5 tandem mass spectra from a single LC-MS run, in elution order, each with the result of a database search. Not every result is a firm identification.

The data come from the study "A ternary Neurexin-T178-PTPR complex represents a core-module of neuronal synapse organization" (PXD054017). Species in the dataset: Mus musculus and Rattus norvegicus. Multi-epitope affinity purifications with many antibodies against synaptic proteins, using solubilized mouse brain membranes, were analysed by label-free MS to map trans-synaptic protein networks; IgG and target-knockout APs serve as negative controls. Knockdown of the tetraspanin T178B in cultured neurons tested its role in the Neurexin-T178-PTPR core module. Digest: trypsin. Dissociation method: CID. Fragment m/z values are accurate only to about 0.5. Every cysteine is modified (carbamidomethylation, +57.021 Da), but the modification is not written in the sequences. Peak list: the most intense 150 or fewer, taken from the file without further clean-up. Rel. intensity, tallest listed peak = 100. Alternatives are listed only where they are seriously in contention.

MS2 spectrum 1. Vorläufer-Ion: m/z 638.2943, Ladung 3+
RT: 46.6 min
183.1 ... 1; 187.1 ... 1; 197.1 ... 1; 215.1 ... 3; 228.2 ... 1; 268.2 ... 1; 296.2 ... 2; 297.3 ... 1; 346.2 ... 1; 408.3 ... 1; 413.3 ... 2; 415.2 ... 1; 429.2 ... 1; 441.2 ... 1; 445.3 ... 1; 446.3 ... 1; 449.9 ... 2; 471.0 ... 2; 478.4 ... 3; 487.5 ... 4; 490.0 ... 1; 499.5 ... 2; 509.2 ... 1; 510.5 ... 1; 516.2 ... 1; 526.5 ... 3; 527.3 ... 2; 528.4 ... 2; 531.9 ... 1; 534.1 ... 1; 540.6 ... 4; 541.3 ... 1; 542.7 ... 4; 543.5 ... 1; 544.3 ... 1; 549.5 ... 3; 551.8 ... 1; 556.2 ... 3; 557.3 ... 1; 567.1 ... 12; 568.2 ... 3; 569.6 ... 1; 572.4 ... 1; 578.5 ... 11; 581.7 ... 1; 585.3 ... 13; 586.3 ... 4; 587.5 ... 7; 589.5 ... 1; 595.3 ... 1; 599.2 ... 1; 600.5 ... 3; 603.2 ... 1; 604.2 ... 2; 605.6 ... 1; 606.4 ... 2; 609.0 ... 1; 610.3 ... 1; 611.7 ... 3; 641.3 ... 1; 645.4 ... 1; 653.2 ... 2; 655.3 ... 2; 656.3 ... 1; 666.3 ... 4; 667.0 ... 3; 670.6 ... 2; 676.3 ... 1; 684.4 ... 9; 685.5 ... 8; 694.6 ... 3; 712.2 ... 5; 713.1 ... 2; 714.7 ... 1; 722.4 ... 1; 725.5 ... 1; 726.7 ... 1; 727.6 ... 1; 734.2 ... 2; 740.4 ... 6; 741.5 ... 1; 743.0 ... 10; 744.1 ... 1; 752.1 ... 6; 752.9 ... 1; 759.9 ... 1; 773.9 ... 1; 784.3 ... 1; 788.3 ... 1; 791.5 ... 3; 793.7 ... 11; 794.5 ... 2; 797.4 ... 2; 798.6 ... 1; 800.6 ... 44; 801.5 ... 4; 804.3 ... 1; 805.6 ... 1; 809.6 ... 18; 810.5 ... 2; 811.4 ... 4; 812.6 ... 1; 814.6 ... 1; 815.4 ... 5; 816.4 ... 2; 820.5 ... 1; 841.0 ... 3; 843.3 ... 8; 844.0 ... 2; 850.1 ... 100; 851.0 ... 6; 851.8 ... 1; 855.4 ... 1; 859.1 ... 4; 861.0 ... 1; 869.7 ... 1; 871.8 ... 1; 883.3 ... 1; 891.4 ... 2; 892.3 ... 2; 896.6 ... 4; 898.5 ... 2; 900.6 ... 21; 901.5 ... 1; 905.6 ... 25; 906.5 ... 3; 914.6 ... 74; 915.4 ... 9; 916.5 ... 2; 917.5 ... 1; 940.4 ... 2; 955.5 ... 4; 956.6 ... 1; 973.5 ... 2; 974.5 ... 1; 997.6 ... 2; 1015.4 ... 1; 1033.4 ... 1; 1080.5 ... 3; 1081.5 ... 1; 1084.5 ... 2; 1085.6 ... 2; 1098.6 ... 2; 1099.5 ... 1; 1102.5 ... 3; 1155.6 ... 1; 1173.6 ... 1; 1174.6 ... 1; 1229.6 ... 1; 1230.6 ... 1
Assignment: unknown

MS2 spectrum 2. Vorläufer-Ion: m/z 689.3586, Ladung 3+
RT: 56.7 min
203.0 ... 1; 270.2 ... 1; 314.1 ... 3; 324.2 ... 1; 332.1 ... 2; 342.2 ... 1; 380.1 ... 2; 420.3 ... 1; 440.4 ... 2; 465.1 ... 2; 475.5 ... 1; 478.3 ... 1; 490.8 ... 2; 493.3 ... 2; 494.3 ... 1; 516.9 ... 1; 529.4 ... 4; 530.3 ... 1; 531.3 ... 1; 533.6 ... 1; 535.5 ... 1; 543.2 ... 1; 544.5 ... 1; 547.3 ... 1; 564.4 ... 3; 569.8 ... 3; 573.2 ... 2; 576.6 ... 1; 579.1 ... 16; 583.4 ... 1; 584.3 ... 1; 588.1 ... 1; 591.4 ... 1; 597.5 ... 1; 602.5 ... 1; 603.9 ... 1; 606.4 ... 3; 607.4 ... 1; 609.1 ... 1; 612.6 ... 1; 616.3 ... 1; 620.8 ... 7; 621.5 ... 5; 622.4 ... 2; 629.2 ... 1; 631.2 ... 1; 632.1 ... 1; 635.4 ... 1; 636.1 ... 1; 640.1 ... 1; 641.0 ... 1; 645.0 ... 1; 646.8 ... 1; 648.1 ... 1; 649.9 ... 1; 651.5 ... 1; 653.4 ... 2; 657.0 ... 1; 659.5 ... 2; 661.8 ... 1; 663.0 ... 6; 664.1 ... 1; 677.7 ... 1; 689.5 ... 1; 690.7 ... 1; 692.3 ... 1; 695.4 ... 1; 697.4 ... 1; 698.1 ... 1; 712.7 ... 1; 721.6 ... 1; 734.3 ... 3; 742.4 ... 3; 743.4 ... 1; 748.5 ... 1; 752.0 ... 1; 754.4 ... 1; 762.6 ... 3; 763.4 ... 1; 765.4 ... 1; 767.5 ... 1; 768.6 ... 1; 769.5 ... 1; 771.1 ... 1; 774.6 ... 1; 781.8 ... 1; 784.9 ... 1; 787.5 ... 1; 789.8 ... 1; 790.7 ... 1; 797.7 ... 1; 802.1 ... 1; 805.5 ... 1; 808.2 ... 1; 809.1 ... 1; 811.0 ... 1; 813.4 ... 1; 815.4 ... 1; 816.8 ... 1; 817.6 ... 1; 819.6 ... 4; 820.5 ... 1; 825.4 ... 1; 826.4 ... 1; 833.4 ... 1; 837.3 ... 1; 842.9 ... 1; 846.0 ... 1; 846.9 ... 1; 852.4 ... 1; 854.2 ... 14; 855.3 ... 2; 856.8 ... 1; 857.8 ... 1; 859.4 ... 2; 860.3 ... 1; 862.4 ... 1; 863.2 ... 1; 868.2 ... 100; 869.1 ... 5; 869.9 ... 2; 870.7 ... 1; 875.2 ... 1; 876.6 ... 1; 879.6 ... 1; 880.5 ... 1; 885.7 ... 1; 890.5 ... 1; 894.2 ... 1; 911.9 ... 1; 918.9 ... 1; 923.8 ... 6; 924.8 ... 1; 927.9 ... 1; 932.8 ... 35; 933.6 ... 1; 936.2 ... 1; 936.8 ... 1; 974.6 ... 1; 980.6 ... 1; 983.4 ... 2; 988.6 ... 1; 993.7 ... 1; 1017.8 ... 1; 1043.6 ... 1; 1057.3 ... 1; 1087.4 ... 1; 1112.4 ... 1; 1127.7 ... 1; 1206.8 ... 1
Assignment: TTEPNGLILFTHGK[Formyl]PQER
Certainty: 0.80
Marked peaks: [(868.2, "y15++"), (932.8, "y16++"), (579.1, "y15+++"), (620.8, "y10++"), (663.0, "b12++"), (819.6, "y14++"), (529.4, "y4"), (742.4, "y6"), (762.6, "y13++"), (564.4, "y9++"), (314.1, "b3-H2O"), (734.3, "y12++"), (440.4, "y7++"), (490.8, "y8++"), (530.3, "y4 isotope"), (743.4, "y6 isotope")]

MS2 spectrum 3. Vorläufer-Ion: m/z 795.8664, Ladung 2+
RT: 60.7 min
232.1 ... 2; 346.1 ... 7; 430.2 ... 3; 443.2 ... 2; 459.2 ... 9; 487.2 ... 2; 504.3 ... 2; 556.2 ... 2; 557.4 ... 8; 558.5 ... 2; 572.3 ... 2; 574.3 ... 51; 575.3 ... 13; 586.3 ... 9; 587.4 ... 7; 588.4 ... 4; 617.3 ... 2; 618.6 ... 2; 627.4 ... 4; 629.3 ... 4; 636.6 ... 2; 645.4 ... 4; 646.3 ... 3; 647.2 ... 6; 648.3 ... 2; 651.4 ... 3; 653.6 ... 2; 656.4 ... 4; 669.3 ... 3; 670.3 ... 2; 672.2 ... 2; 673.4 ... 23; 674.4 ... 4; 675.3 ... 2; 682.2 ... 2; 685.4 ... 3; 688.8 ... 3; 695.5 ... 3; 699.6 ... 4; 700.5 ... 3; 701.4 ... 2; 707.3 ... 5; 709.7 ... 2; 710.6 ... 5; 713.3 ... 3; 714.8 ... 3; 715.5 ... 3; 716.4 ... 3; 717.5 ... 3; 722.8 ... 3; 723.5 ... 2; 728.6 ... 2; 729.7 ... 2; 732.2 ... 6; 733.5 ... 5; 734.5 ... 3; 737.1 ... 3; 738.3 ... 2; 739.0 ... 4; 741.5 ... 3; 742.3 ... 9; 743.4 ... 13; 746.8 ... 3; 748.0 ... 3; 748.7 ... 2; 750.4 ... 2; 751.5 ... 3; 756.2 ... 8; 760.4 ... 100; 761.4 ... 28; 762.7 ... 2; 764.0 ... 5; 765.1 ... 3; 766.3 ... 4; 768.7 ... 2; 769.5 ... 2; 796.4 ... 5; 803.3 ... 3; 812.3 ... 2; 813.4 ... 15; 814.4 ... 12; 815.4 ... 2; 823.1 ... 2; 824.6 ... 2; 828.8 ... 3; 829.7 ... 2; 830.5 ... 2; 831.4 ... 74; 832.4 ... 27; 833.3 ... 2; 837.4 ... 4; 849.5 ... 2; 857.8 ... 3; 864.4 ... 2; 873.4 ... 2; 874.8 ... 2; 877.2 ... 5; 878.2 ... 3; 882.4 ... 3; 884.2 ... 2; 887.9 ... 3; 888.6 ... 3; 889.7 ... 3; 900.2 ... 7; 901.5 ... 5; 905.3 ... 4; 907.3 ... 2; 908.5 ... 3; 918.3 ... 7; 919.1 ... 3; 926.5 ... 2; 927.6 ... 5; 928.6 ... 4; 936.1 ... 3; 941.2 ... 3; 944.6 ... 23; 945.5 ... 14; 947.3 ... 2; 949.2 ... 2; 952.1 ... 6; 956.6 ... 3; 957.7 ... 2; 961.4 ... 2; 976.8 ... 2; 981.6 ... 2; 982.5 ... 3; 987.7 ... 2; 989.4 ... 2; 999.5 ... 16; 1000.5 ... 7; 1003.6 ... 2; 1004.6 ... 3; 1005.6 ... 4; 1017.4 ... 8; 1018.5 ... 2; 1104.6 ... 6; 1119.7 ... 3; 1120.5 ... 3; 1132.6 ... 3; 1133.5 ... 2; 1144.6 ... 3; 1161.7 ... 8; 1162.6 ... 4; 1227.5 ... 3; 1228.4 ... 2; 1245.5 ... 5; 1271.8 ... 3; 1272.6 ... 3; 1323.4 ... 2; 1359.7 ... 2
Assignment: D[Dehydrated]GFQGCLASVDLNGR
Certainty: 0.80
Marked peaks: [(760.4, "y7"), (831.4, "y8"), (574.3, "y5"), (761.4, "y7 isotope"), (832.4, "y8 isotope"), (673.4, "y6"), (944.6, "y9"), (999.5, "b10-H2O"), (813.4, "y8-H2O or b8-H2O"), (945.5, "y9 isotope"), (575.3, "y5 isotope"), (743.4, "y7-NH3 or b7-NH3"), (742.3, "b7-H2O"), (459.2, "y4"), (1017.4, "b10"), (918.3, "b9"), (346.1, "y3"), (647.2, "b6"), (1104.6, "y10"), (1245.5, "b12"), (629.3, "b6-H2O"), (674.4, "y6 isotope"), (430.2, "b4"), (1132.6, "b11"), (1144.6, "y11-NH3"), (1018.5, "b10 isotope"), (926.5, "y9-H2O"), (1133.5, "b11 isotope"), (232.1, "y2"), (648.3, "b6 isotope"), (487.2, "b5")]

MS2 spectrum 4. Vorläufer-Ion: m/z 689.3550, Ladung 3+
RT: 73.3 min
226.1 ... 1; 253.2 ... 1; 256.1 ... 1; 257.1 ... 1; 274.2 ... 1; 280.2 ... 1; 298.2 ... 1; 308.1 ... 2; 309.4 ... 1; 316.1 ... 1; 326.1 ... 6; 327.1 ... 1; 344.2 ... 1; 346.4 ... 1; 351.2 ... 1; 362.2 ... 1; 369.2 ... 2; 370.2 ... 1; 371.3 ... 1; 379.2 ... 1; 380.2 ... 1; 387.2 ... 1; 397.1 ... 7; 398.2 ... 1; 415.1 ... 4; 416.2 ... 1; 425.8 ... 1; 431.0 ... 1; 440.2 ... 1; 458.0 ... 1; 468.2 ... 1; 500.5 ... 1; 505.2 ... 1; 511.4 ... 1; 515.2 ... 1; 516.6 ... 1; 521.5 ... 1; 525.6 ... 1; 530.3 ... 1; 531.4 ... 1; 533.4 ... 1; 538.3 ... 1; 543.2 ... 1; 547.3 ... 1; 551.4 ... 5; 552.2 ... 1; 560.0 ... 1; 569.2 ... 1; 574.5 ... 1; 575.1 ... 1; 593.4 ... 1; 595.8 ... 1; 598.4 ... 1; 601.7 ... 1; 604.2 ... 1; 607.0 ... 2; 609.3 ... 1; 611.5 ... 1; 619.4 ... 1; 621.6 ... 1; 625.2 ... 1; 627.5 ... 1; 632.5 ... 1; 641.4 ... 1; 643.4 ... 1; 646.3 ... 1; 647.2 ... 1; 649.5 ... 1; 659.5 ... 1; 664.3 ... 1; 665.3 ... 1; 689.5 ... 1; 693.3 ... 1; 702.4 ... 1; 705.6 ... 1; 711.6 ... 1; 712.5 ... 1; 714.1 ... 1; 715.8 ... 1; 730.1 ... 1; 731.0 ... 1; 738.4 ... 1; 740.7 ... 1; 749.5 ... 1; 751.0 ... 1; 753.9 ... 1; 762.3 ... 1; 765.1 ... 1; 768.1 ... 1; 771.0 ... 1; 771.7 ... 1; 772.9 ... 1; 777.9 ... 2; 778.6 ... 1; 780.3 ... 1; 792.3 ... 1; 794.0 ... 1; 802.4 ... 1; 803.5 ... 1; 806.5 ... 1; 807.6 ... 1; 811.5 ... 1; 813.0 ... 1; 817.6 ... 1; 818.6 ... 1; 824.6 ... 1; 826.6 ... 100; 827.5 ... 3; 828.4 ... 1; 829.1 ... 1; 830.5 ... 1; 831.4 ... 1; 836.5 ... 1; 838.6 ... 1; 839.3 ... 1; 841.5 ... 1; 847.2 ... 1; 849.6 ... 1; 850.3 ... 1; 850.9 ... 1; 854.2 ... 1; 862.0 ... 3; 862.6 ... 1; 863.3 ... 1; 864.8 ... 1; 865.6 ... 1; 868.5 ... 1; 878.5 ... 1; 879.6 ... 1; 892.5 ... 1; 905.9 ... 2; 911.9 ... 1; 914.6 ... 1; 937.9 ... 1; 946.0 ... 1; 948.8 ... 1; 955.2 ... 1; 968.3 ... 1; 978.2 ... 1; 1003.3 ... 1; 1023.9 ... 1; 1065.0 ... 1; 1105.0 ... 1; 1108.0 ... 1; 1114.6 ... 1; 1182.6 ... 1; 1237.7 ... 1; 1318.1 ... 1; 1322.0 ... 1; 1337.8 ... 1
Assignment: [Formyl]-IDSAPGLGDFLQLHIEQGK
Certainty: 0.35
Marked peaks: [(826.6, "y15++"), (397.1, "b4-H2O"), (326.1, "b3-H2O"), (415.1, "b4"), (862.0, "y16++"), (905.9, "y17++"), (398.2, "b4-H2O isotope"), (416.2, "b4 isotope")]

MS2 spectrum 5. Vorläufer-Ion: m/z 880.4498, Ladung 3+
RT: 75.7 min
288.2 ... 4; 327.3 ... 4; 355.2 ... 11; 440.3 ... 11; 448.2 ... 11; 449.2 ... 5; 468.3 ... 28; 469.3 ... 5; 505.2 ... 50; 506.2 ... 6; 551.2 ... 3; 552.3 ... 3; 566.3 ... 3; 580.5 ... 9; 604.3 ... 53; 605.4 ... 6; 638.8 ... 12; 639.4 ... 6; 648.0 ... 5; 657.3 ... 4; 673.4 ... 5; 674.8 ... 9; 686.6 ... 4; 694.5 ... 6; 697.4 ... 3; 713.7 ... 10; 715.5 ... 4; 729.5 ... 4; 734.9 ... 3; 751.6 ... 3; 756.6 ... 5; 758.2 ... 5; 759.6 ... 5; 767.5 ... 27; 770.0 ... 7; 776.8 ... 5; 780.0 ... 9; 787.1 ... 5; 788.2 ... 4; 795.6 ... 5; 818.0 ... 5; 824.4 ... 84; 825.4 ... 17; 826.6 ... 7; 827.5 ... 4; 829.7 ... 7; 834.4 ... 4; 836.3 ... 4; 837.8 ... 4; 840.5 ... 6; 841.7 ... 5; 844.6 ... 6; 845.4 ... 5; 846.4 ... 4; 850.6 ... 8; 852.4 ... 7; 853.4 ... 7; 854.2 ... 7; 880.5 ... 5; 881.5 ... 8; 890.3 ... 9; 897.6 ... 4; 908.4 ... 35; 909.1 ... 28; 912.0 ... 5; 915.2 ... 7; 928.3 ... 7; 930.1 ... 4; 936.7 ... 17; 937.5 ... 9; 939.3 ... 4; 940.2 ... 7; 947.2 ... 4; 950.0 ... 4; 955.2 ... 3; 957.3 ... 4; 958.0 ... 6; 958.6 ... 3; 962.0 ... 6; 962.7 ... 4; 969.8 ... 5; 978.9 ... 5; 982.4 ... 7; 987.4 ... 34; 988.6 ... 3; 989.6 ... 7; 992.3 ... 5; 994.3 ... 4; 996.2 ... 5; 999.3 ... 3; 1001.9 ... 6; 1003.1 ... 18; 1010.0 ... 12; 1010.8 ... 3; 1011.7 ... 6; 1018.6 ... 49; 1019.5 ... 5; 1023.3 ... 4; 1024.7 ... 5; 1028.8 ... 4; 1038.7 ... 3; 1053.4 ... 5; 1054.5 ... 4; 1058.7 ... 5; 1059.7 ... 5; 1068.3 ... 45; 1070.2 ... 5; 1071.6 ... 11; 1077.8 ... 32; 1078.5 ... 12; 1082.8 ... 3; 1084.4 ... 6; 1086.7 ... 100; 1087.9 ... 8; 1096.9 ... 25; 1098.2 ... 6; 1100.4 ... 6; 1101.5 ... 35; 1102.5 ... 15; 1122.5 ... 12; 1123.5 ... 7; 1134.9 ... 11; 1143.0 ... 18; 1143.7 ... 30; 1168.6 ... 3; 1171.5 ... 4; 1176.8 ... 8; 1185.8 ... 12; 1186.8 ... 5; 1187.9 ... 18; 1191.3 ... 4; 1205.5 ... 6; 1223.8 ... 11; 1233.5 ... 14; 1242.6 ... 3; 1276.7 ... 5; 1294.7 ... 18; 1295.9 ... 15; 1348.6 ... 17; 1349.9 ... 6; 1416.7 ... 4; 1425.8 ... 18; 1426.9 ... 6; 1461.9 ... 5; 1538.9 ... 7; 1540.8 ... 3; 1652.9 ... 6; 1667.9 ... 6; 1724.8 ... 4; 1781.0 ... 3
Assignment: AGLILPT[Formyl]ELWTAMLNYGYVGCIR
Certainty: 0.85
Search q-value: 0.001; Order not fixed by the main ion series: A1-I4, P6-T7
Marked peaks: [(1086.7, "y18++"), (824.4, "y7"), (604.3, "y5"), (505.2, "y4"), (1018.6, "b18++"), (1068.3, "b19++"), (908.4, "b16++"), (1101.5, "y9"), (987.4, "y8"), (909.1, "y15++"), (468.3, "b5"), (767.5, "y6"), (1096.9, "b20++"), (1294.7, "b12"), (1143.0, "y19++"), (1425.8, "b13"), (825.4, "y7 isotope"), (1102.5, "y9 isotope"), (1233.5, "b22++"), (638.8, "b12-H2O++"), (1010.0, "b18-H2O++ or b18-NH3++"), (1122.5, "b10"), (448.2, "y3"), (440.3, "a5"), (355.2, "b4"), (713.7, "b13++"), (1176.8, "b21++"), (1123.5, "b10 isotope"), (1538.9, "b14"), (852.4, "y14++"), (1652.9, "b15"), (1084.4, "y9-NH3"), (605.4, "y5 isotope"), (506.2, "y4 isotope"), (694.5, "b7"), (1426.9, "b13 isotope"), (673.4, "y11++"), (469.3, "b5 isotope"), (288.2, "y2"), (1416.7, "y12"), (988.6, "y8 isotope")]